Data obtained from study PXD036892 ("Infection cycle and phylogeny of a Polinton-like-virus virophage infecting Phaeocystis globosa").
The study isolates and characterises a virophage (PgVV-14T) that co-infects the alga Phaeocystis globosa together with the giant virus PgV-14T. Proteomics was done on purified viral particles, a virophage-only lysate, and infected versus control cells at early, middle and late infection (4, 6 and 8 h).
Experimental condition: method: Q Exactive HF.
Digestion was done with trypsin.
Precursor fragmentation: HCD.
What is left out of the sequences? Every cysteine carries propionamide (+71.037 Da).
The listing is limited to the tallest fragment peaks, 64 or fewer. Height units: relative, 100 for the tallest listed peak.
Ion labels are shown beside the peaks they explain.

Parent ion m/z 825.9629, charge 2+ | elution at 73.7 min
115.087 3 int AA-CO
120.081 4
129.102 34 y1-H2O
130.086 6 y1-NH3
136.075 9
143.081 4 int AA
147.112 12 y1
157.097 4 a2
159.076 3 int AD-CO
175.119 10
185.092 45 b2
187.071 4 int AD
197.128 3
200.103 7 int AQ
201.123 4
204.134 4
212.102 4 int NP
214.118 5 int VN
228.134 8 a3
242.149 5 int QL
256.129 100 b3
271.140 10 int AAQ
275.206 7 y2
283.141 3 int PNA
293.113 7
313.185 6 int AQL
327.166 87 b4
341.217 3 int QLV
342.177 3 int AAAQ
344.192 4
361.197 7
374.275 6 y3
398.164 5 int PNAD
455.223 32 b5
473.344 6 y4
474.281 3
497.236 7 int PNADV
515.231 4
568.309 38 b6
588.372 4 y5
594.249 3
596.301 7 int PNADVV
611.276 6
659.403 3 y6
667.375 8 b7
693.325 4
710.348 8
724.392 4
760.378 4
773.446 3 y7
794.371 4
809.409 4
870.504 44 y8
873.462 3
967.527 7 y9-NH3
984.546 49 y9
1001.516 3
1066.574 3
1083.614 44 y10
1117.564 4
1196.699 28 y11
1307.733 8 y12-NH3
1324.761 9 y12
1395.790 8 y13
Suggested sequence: [+42.0106]-AAAAQLVNPNADVVKK
Probability: 99%
Modified residues: acetylation on the N-terminus | Mass error: +0.7 ppm | Intensity explained: 86% | Protein: T-complex protein 1 subunit zeta (PANT1444_LOCUS1413, A0A7S0DY82) | Position in protein: 2-17 | Precursor neutral mass: 1649.911 Da | Order taken from the database: A1-A2